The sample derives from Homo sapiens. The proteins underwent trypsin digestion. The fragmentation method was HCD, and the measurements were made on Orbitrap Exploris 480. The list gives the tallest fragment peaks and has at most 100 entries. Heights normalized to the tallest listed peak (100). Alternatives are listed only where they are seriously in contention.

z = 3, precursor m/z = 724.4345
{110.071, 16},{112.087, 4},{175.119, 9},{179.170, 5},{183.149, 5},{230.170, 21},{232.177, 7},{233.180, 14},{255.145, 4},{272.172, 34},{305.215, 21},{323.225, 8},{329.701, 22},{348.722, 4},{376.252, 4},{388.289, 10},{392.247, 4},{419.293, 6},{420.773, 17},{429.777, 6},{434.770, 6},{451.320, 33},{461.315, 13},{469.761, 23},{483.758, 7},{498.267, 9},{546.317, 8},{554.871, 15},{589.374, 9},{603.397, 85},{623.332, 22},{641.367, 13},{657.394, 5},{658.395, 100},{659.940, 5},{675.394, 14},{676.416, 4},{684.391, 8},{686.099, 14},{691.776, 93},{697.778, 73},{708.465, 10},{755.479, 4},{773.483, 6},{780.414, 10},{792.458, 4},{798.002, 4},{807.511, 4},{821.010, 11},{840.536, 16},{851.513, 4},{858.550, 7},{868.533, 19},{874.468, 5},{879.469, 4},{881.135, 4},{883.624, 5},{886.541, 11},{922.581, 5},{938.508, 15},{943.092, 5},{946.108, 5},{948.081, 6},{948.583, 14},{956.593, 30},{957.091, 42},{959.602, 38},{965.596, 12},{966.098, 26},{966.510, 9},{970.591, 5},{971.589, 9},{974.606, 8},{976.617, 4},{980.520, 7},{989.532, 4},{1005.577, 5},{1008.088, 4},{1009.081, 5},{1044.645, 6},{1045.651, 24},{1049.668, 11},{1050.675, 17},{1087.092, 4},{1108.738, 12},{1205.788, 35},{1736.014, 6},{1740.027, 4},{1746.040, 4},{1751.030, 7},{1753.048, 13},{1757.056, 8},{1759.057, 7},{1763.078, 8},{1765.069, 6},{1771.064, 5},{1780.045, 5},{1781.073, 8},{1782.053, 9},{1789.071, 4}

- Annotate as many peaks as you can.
  451.320: y1 +K[TMTpro] | 883.624: y2 +K[TMTpro] | 1108.738: y4 +PQ | 554.871: y4^2+ | 1205.788: y5 +P | 603.397: y5^2+ | 659.940: y6^2+ +L | 708.465: y7^2+ +P | 461.315: b1 +[TMTpro]-R | 589.374: b2 +Q | 966.510: b5 +S[Phospho]PL | 483.758: b5^2+ | 658.395: b3-H3PO4 | 329.701: b3-H3PO4^2+ | 868.533: b5-H3PO4 | 434.770: b5-H3PO4^2+ | 691.776: prec-H3PO4^3+ | 755.479: internal-PPQK[TMTpro] | 112.087: imm(R-NH3) | 305.215: intact tag

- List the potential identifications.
  1) [TMTpro]-RQS[Phospho]PLPPQK[TMTpro]K[TMTpro]: almost certain